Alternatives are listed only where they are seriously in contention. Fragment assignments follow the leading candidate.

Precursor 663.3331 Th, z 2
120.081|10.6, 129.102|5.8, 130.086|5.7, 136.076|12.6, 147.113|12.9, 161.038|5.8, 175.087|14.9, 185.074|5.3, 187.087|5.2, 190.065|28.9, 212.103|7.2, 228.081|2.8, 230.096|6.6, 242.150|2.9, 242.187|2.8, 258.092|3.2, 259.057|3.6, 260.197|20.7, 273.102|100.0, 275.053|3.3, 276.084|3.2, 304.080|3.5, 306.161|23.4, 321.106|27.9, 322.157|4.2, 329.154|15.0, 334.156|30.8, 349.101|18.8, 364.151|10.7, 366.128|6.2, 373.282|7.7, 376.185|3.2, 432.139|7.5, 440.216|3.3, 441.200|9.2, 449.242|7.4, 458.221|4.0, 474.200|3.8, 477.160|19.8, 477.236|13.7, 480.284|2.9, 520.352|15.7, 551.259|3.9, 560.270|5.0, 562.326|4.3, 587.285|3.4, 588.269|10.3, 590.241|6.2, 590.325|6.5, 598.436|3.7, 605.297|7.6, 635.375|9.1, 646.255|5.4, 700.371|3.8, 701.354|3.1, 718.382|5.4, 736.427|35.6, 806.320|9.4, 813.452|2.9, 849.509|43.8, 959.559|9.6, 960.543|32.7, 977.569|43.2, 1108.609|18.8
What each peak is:
147.113  y1 +K
260.197  y2 +L
373.282  y3 +I
520.352  y4 +F
635.375  y5 +D
736.427  y6 +T
849.509  y7 +L
977.569  y8 +Q
1108.609  y9 +M
349.101  b2 +[Carbamidomethyl]-C[Carbamidomethyl]M
477.160  b3 +Q
590.241  b4 +L
806.320  b6 +TD
129.102  y1-H2O
130.086  y1-NH3
242.187  y2-H2O
959.559  y8-H2O
960.543  y8-NH3
480.284  y8-H2O(2+)
190.065  a1
321.106  a2
242.150  internal-QL
364.151  internal-TDF
376.185  internal-DFI
477.236  internal-LTDF
120.081  immonium F
Candidates, best first: {"[Carbamidomethyl]-C[Carbamidomethyl]MQLTDFILK": "medium"}
Measured neutral mass: 1324.652 Da

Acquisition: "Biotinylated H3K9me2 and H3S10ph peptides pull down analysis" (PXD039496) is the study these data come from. Sample from Mus musculus. Proteins were cut into peptides with trypsin. Data acquired on Orbitrap Fusion Lumos. Charge deconvolution was applied to those fragments whose charge was readable.